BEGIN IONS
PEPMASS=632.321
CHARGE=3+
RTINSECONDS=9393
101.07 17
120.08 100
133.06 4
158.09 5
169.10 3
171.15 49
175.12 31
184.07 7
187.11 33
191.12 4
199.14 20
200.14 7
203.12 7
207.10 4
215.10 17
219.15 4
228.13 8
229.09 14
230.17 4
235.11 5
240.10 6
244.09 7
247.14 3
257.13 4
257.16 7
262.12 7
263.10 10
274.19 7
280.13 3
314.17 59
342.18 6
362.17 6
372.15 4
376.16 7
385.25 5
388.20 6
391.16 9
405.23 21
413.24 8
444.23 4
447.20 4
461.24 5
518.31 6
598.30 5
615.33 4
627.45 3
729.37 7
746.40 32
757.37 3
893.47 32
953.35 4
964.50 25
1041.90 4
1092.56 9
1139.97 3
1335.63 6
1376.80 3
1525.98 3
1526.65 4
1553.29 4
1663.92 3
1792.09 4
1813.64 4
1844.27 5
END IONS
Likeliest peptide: VVDVFDQQAFNNIMVR
Reliability: 99%
Mods: none
Molecular formula: C84H131N23O25S
Theoretical neutral mass: 1893.9407 Da
Intensity explained: 86%
Cleavages seen: 12 of 15
Source protein: VWFA domain-containing protein (MGAL_10B006511, A0A8B6CSF4)
Position in protein: 787-802
Peak assignments: 101.07 is Q immonium, 120.08 is F immonium, 158.09 is y1-NH3, 171.15 is a2, 175.12 is y1, 187.11 is int(VD-CO), 199.14 is b2, 200.14 is int(NI-CO), 215.10 is int(VD), 219.15 is int(VF-CO), 228.13 is int(NI), 229.09 is int(NN), 235.11 is int(FD-CO), 244.09 is int(DQ), 247.14 is int(VF), 257.13 is int(QQ), 257.16 is y2-NH3, 262.12 is int(FN), 263.10 is int(FD), 274.19 is y2, 314.17 is b3, 342.18 is int(NNI), 362.17 is int(DVF), 372.15 is int(DQQ), 376.16 is int(FNN), 385.25 is a4, 388.20 is y3-NH3, 391.16 is int(FDQ), 405.23 is y3, 413.24 is b4, 447.20 is int(AFNN), 461.24 is int(VDVF), 518.31 is y4, 615.33 is y5-NH3, 729.37 is y6-NH3, 746.40 is y6, 893.47 is y7, 964.50 is y8, 1092.56 is y9, 1335.63 is y11

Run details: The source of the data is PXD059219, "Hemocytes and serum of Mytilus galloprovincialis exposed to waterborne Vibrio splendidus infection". Material from Mytilus galloprovincialis was analysed. Proteins were cut into peptides with trypsin. Instrument: LTQ Orbitrap Elite.